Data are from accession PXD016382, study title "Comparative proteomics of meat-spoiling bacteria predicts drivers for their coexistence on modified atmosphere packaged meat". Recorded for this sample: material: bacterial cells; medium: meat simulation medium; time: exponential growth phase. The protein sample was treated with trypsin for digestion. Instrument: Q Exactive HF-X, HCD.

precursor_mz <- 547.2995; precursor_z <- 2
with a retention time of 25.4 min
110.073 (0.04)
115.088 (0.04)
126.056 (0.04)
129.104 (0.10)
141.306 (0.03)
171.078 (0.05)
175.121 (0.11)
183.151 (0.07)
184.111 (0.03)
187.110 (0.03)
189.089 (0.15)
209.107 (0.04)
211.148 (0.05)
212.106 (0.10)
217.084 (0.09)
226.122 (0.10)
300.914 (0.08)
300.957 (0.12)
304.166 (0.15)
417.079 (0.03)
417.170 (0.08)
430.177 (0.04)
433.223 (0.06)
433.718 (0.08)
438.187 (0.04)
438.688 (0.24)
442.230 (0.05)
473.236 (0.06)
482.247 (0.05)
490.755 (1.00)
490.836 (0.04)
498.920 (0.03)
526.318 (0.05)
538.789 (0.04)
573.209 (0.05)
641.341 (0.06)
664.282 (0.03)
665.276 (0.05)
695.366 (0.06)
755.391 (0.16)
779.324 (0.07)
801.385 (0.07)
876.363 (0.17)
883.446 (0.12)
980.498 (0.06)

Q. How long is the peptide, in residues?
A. Residue count: 9.

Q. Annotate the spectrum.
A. y1 +R = 175.12, y4 +THI = 526.32, y5 +D = 641.34, y6 +N = 755.39, y7 +Q = 883.45, y7++ = 442.23, y8 +P = 980.50, y8++ = 490.76, b2 +IP = 211.15, y7-H2O++ = 433.22, y7-NH3++ = 433.72, y8-NH3++ = 482.25, a2 = 183.15, precursor-NH3++ = 538.79, internal DT-CO = 189.09, internal DT = 217.08, internal PQ = 226.12, H immonium = 110.07

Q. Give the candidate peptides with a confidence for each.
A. IPQNDTHIR
Estimated confidence: almost certain, 99%

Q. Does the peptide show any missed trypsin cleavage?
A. Zero.

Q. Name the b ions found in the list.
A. b2.